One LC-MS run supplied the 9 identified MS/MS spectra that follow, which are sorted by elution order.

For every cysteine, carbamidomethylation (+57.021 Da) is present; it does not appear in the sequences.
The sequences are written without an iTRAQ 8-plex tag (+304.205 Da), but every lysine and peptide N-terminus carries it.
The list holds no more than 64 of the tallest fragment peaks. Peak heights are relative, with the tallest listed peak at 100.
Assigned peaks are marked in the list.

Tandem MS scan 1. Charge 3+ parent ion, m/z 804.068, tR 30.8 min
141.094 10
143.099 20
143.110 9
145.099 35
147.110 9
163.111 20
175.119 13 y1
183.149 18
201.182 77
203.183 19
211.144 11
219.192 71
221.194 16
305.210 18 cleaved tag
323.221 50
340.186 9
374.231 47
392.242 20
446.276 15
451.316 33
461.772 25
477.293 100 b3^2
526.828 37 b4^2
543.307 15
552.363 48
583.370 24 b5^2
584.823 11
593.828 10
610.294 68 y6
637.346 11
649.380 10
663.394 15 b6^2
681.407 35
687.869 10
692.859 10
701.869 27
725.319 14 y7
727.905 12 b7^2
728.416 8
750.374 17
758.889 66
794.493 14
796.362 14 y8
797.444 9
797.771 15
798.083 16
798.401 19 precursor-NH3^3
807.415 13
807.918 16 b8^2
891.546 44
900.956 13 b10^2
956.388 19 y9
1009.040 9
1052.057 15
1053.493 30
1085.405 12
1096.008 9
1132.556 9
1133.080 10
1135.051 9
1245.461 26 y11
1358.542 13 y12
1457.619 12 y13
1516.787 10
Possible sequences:
1. TKDVICECADGYAGSR (99%)
Mods: only the fixed ones | Bond coverage: 9 of 15

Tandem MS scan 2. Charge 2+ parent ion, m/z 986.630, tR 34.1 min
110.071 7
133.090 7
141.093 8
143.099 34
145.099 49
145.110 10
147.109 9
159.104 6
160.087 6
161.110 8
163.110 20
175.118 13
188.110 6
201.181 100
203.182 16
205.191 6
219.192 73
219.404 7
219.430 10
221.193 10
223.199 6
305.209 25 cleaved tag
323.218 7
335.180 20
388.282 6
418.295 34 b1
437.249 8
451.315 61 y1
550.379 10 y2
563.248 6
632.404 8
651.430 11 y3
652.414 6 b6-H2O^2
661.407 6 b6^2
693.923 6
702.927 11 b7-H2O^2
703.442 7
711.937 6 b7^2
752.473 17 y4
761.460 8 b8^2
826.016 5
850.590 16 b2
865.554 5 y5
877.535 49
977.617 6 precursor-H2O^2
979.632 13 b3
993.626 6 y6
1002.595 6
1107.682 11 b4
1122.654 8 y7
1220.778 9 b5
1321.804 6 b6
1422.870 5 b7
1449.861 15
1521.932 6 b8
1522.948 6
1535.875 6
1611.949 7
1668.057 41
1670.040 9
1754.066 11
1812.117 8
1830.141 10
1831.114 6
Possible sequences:
1. LKEQLTTVK (99%)
Mods: only the fixed ones | Bond coverage: 8 of 8

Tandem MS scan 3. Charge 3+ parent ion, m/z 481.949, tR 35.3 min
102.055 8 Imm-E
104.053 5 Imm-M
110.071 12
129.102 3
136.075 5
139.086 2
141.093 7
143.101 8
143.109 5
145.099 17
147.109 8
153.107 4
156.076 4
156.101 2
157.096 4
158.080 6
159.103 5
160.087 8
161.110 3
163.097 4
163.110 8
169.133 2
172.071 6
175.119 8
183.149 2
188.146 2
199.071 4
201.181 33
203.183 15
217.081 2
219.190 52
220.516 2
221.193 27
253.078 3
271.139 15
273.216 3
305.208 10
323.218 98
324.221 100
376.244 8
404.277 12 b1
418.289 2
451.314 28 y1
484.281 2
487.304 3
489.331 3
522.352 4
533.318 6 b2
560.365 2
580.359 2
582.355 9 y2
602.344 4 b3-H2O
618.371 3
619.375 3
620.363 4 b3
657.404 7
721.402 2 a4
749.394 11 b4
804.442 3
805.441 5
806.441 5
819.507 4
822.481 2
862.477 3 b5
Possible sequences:
1. VESELMK (90%)
Mods: only the fixed ones | Bond coverage: 6 of 6

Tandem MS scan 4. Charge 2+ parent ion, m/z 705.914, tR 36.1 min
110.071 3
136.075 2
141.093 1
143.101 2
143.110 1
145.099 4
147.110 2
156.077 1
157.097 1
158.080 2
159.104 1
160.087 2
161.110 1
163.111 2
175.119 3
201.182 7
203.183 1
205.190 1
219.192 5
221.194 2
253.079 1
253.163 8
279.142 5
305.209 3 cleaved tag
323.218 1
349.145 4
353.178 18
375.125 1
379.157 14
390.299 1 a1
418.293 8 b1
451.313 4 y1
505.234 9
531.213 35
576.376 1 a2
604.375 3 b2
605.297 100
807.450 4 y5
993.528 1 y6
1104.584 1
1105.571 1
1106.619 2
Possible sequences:
1. LWPSGDK (85%)
2. another sequence or form (15%)
Mods: only the fixed ones | Bond coverage: 3 of 6

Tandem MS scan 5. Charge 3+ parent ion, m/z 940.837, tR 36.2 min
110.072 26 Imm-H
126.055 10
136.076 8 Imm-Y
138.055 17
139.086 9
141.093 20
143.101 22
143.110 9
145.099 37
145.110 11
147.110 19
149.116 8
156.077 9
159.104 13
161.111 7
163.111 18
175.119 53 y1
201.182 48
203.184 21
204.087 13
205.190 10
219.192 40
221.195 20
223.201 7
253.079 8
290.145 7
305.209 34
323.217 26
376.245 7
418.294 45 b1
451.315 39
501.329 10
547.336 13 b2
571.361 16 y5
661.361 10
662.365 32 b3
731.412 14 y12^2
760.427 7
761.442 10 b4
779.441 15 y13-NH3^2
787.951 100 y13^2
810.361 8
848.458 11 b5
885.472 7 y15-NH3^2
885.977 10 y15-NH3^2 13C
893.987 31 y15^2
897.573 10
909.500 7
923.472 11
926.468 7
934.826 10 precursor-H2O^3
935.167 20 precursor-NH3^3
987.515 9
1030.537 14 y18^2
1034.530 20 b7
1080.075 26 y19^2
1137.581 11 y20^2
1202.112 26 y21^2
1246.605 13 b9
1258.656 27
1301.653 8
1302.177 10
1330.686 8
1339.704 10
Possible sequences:
1. IEDVSGEPDLPYHTVHRPSIVR (90%)
Mods: only the fixed ones | Bond coverage: 10 of 21

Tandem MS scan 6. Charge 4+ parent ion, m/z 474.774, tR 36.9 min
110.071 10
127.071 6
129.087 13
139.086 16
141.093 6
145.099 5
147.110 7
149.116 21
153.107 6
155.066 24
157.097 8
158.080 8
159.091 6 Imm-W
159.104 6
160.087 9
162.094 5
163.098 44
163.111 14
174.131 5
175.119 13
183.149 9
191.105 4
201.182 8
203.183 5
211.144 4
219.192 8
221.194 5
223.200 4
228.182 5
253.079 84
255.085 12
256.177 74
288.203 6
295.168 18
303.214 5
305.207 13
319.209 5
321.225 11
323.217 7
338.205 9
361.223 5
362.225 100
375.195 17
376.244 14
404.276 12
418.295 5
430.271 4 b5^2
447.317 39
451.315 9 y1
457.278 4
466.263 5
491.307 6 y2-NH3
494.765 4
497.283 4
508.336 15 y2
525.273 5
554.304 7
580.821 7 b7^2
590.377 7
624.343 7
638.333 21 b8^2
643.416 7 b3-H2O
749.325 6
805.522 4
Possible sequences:
1. RLSPTWDDLGK (90%)
Mods: only the fixed ones | Bond coverage: 5 of 10

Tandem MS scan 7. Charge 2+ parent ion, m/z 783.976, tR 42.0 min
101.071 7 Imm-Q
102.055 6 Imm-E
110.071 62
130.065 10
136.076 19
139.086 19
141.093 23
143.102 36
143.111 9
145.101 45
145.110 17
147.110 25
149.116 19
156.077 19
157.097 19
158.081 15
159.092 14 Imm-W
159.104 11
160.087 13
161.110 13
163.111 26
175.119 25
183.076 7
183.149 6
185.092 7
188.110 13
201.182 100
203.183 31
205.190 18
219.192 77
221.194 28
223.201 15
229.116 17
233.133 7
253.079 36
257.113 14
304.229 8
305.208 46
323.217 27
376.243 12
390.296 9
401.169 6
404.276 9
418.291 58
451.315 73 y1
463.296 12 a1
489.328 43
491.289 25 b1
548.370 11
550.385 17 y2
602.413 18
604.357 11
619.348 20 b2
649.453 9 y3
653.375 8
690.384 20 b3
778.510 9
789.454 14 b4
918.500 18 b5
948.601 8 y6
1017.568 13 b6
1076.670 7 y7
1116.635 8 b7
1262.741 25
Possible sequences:
1. WQAVEVVK (99%)
Mods: only the fixed ones | Bond coverage: 7 of 7

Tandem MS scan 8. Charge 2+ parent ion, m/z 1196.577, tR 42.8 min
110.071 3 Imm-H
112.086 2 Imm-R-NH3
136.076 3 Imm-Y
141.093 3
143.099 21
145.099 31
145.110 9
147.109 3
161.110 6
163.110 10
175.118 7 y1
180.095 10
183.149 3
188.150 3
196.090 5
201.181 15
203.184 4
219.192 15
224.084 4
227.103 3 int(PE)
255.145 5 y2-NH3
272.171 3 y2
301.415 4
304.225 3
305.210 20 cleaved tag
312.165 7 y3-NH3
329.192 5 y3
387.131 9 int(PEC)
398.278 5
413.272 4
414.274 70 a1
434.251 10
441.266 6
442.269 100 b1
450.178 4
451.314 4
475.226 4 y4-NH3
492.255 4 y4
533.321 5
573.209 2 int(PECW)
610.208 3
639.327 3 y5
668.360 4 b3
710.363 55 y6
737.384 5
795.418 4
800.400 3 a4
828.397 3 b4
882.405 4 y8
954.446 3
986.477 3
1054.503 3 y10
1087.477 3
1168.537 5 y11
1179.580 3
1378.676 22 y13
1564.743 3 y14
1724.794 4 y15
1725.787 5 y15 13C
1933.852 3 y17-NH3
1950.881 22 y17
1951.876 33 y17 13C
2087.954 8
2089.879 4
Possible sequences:
1. HPECWPINTAGDAFYGPR (99%)
Mods: only the fixed ones | Bond coverage: 13 of 17

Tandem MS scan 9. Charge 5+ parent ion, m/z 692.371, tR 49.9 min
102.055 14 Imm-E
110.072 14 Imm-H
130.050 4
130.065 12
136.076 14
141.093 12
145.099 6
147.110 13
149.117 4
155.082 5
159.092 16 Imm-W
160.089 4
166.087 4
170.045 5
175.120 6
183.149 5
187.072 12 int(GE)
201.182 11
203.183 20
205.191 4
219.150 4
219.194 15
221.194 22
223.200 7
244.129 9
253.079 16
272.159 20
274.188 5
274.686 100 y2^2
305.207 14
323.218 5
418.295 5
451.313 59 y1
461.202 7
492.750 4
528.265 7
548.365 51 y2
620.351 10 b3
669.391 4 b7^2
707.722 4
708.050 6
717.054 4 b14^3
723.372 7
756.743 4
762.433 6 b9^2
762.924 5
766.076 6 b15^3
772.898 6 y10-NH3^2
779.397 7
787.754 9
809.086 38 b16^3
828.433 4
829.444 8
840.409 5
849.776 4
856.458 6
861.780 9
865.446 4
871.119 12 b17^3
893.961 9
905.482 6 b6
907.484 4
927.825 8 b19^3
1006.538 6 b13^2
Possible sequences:
1. TVDLGDKGEIIM(+15.99)DHFEWLGEPK (98%)
Mods: oxidation on M12 | Bond coverage: 12 of 21

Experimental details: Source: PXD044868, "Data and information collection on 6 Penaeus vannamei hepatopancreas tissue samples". Species sampled: Penaeus vannamei. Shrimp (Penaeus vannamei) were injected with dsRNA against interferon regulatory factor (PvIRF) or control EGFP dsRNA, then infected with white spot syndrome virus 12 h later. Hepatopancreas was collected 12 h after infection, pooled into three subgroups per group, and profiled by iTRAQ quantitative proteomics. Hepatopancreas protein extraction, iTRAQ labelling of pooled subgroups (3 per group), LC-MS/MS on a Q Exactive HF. Peptides were generated by digestion with trypsin. The mass spectrometer was Q Exactive HF.